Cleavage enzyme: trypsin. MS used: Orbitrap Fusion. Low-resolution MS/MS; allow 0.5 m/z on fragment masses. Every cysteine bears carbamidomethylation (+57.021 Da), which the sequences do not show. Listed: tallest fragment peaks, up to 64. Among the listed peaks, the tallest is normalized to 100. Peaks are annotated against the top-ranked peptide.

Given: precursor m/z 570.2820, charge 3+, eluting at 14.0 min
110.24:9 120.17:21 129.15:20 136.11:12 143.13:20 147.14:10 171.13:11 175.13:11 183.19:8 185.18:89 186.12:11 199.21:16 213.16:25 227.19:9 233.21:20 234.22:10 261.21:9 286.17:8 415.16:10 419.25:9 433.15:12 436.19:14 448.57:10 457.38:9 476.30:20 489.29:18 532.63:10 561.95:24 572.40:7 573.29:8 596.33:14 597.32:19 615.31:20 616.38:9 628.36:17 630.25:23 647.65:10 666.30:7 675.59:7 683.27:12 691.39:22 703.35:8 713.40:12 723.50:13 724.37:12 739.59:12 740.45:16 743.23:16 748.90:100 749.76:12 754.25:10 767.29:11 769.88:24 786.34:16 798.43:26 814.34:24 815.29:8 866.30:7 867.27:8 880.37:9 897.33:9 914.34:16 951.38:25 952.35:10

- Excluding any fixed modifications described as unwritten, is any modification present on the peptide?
  Nope.

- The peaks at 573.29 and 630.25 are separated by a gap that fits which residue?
  Spacing 56.96 -> glycine (G), residue mass 57.02.

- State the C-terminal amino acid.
  The residue is lysine (K).

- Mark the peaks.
  147.14: y1+
436.19: y3+
573.29: y4+
630.25: y5+
743.23: y6+
814.34: y7+
951.38: y8+
476.30: y8++
597.32: y10++
691.39: y12++
748.90: y13++
798.43: y14++
213.16: b2+
415.16: b4+
185.18: a2+
532.63: y9++ or y14+++
815.29: y7+ isotope
952.35: y8+ isotope

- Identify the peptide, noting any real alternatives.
  1) LVDSTEIHAIGHCEK (0.99)

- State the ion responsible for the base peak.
  m/z 748.90 represents y13++, namely the last 13 residues (DSTEIHAIGHCEK), charge 2+.

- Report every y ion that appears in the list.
  y1, y3, y4, y5, y6, y7, y8, y10, y12, y13 and y14.

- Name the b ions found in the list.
  b2 and b4.